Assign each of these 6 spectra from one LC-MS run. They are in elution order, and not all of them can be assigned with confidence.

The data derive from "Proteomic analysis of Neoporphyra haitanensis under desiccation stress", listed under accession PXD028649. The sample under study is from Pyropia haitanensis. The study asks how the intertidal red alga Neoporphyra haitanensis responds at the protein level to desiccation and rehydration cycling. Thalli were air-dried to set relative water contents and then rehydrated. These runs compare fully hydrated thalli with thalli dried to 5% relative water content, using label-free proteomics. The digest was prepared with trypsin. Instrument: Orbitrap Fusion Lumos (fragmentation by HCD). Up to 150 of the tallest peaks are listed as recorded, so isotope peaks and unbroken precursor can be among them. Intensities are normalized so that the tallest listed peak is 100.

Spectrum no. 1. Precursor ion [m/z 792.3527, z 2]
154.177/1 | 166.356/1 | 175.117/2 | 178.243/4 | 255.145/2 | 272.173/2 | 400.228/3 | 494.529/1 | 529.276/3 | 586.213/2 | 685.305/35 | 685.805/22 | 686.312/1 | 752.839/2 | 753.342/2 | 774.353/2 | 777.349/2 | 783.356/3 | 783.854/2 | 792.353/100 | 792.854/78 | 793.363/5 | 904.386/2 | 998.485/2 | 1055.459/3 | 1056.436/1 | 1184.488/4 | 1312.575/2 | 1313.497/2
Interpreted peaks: 792.353 (parent(2+)) | 792.854 (parent(2+)+i) | 685.305 (y12(2+)) | 685.805 (y12(2+)+i) | 793.363 (parent(2+)+2i) | 1184.488 (b11) | 783.356 (parent-H2O(2+)) | 529.276 (y4) | 400.228 (y3) | 1312.575 (y11) | 998.485 (y9) | 255.145 (y2-NH3) | 783.854 (parent-H2O(2+)+i) | 586.213 (b5) | 272.173 (y2) | 175.117 (y1) | 686.312 (y12(2+)+2i)
Likeliest peptide: VDGYEVSPGEEQPR plus a sodium ion in place of a proton (+21.982 Da), site not determined
Confidence: fairly confident, 90%
Observed mass: 1582.691 Da

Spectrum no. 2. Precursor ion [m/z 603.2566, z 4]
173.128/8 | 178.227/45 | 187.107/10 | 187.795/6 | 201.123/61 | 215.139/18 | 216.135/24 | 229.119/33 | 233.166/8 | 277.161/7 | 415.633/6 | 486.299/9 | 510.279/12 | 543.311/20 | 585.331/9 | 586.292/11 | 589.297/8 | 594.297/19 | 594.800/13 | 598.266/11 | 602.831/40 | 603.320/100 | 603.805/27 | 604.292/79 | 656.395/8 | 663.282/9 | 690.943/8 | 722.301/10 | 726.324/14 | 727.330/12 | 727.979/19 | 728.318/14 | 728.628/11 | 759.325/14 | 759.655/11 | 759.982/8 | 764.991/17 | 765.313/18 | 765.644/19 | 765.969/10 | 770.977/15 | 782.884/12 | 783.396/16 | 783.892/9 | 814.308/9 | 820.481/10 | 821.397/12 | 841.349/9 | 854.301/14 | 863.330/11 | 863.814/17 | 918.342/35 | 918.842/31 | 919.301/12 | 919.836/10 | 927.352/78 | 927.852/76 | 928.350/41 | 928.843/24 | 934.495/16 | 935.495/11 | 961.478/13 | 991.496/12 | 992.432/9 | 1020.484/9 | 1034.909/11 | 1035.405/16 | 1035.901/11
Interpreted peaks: 927.352 (y15(2+)) | 927.852 (y15(2+)+i) | 201.123 (a2) | 928.350 (y15(2+)+2i) | 918.342 (y15-H2O(2+)) | 229.119 (b2) | 918.842 (y15-H2O(2+)+i) | 928.843 (y15(2+)+3i) | 727.979 (y18(3+)) | 1035.405 (y17(2+)+i) | 770.977 (y19(3+)) | 726.324 (y6) | 728.318 (y18(3+)+i) | 727.330 (y6+i) | 1035.901 (y17(2+)+2i) | 1034.909 (y17(2+)) | 722.301 (y12-NH3(2+)) | 841.349 (y7) | 814.308 (y13(2+))
Likeliest peptide: VELSKPEEMDELMDSEAYEK plus a calcium ion in place of two protons (+37.947 Da), site not determined
Confidence: tentative, 40%
Observed mass: 2408.997 Da

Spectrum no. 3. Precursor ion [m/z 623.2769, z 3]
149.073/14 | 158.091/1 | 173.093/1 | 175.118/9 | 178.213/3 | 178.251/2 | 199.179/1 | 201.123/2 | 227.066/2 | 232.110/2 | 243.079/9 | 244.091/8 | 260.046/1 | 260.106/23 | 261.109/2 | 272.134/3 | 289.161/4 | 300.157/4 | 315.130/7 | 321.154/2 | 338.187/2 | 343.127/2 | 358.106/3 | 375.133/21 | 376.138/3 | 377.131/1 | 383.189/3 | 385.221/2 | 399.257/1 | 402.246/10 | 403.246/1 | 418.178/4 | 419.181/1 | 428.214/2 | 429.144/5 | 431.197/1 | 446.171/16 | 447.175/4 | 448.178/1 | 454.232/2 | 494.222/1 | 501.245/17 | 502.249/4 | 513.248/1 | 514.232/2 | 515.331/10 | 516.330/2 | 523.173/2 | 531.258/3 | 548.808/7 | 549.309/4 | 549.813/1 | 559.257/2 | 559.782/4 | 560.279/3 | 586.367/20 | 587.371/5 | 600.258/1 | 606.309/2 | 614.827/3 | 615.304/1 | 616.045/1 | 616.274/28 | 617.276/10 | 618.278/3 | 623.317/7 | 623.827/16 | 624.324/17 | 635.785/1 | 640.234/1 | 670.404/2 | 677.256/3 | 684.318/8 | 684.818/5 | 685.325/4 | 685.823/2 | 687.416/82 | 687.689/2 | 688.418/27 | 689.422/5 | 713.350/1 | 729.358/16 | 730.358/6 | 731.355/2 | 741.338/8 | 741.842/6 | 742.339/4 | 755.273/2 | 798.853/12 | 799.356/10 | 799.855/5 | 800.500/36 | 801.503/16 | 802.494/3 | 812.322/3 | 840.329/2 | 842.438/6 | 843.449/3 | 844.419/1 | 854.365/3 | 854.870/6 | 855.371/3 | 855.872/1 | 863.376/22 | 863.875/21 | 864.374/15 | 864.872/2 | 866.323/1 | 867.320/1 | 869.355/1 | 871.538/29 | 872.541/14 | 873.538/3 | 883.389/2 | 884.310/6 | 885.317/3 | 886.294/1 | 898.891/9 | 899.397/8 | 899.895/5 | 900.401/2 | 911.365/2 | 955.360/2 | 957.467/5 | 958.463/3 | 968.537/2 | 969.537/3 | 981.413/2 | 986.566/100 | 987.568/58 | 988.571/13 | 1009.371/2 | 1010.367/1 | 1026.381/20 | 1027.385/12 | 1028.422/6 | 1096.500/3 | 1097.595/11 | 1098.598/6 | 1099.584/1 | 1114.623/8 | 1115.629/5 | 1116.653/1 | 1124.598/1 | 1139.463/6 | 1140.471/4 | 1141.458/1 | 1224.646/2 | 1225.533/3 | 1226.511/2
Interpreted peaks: no assignments
Likeliest peptide: not identified
Observed mass: 1866.809 Da

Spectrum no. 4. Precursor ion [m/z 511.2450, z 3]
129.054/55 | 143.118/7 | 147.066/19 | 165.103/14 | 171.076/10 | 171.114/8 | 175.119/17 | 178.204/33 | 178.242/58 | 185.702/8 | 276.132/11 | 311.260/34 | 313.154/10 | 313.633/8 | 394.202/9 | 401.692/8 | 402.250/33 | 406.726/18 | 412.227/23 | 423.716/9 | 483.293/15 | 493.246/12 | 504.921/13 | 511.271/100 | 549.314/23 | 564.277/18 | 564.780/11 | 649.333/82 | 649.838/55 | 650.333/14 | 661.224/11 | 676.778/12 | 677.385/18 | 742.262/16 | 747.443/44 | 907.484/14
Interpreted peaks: 649.333 (y13(2+)) | 649.838 (y13(2+)+i) | 402.250 (y4) | 549.314 (y5) | 677.385 (y7) | 564.277 (y11(2+)) | 175.119 (y1) | 742.262 (b7) | 564.780 (y11(2+)+i) | 171.076 (b2-CH4SO)
Likeliest peptide: SM[Oxidation]GLEADLGAFGGIR and a sodium ion in place of a proton (+21.982 Da), position not fixed by the fragments
Confidence: fairly confident, 90%
Observed mass: 1530.713 Da

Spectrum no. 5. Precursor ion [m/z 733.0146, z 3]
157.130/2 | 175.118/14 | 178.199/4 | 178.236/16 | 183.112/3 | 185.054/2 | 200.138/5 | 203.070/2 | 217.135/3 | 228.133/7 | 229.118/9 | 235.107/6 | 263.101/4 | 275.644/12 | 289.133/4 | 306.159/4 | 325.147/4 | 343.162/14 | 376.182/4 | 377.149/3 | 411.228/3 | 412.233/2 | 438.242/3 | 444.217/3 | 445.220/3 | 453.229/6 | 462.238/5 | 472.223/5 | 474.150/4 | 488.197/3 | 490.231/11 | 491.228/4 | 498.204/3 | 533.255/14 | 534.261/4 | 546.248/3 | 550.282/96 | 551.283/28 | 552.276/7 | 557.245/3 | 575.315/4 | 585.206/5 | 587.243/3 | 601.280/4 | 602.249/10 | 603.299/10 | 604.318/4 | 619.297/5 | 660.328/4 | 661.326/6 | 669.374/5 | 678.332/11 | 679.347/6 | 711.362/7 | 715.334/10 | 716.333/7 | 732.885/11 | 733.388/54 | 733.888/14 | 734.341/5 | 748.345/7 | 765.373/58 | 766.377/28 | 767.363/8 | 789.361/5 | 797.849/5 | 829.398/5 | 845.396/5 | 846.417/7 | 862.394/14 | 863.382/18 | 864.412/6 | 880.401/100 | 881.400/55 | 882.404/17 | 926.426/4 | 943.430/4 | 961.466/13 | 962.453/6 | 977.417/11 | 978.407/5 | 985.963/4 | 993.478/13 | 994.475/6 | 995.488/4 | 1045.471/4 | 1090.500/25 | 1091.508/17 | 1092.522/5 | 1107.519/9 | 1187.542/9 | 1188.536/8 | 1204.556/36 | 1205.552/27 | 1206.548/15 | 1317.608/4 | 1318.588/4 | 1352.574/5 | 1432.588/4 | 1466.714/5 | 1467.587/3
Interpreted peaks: 880.401 (y7) | 550.282 (y4) | 765.373 (y6) | 881.400 (y7+i) | 1204.556 (b11) | 766.377 (y6+i) | 551.283 (y4+i) | 1205.552 (b11+i) | 1090.500 (b10) | 863.382 (y7-NH3) | 882.404 (y7+2i) | 1091.508 (b10+i) | 1206.548 (b11+2i) | 862.394 (y7-H2O) | 343.162 (b4) | 533.255 (y4-NH3) | 175.118 (y1) | 993.478 (y8) | 961.466 (b9) | 275.644 (y4(2+)) | 490.231 (b5) | 678.332 (y5) | 1187.542 (b11-NH3) | 229.118 (int LD) | 1107.519 (y9) | 1188.536 (b11-NH3+i) | 228.133 (b3) | 748.345 (y6-NH3) | 453.229 (y3) | 235.107 (int DF-CO) | 994.475 (y8+i) | 472.223 (b5-H2O) | 200.138 (a3) | 797.849 (y13(2+)) | 789.361 (y13-NH3(2+)) | 829.398 (b8-NH3) | 845.396 (y14-H2O(2+)) | 289.133 (y2-NH3) | 306.159 (y2) | 263.101 (int DF) | 534.261 (y4-NH3+i) | 1317.608 (b12) | 474.150 (int DDEN) | 325.147 (b4-H2O) | 488.197 (int KDDE)
Likeliest peptide: GGLDFLKDDENIN[Deamidated]SQPFMR
Confidence: confident, 99%
Mods: deamidation on N13
Formula: C95H145N25O33S
Calculated monoisotopic mass: 2196.0157 Da
Explained intensity: 69%
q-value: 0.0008
Observed mass: 2196.022 Da

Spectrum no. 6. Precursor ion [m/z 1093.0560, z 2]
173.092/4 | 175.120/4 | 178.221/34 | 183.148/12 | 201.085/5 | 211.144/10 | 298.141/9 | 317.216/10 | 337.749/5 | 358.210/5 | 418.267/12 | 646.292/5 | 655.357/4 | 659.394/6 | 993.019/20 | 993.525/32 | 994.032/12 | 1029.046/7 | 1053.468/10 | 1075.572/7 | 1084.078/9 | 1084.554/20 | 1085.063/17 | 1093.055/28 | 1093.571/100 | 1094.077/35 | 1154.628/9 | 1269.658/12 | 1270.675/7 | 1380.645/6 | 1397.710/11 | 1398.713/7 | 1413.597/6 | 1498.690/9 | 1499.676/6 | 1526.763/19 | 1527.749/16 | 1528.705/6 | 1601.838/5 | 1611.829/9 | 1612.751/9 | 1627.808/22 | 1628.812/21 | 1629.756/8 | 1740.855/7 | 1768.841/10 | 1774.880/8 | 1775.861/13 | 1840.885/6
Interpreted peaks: 993.525 (y18(2+)+i) | 1093.055 (parent(2+)) | 1627.808 (y15) | 1628.812 (y15+i) | 993.019 (y18(2+)) | 1084.554 (parent-NH3(2+)) | 1526.763 (y14) | 1085.063 (parent-NH3(2+)+i) | 994.032 (y18(2+)+2i) | 1269.658 (y12) | 418.267 (y4) | 183.148 (int PL-CO) | 1397.710 (y13) | 211.144 (int PL) | 317.216 (y3) | 1053.468 (b9) | 298.141 (b3) | 1774.880 (y16) | 1398.713 (y13+i) | 1413.597 (b13) | 659.394 (y6) | 201.085 (b2) | 358.210 (int PLF) | 173.092 (a2)
Likeliest peptide: EAPLFTEQDTTASILQTGIK + a sodium ion in place of a proton (+21.982 Da) (site open)
Confidence: fairly confident, 90%
From protein: Uncharacterized protein (I4F81_006437, A0ACC3C0N1)
Protein positions: 202-221
Observed mass: 2184.097 Da